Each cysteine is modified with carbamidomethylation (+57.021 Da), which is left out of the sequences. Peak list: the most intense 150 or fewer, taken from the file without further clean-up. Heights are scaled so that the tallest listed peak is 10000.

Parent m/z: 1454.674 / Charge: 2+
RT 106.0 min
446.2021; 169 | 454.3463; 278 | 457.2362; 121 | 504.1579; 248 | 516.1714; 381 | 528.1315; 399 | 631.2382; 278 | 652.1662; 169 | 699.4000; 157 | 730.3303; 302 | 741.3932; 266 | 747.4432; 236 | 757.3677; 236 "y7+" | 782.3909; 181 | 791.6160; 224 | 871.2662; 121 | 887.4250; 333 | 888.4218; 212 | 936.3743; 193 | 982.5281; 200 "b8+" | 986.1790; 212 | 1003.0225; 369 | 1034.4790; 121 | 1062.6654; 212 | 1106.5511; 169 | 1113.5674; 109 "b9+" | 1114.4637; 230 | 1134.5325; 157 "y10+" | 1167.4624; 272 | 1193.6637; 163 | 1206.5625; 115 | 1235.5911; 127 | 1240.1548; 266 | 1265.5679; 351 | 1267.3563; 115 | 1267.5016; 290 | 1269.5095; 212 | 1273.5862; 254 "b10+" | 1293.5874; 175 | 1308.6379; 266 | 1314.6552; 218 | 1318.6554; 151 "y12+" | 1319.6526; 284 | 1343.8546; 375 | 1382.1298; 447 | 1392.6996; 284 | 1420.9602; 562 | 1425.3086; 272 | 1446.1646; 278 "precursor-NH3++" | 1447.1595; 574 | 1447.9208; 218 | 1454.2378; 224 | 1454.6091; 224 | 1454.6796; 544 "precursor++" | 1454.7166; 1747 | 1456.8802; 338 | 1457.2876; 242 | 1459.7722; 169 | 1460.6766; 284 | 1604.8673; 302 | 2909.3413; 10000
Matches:
  VIILNNWEMCADMLATFEETPDPAK (confidence 0.90)
Mods: only the fixed ones | Chemical formula: C128H198N30O41S3 | Measured neutral mass: 2907.333 Da

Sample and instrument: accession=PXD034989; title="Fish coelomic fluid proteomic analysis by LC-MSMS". The digesting enzyme was trypsin. MS/MS acquired on timsTOF Pro.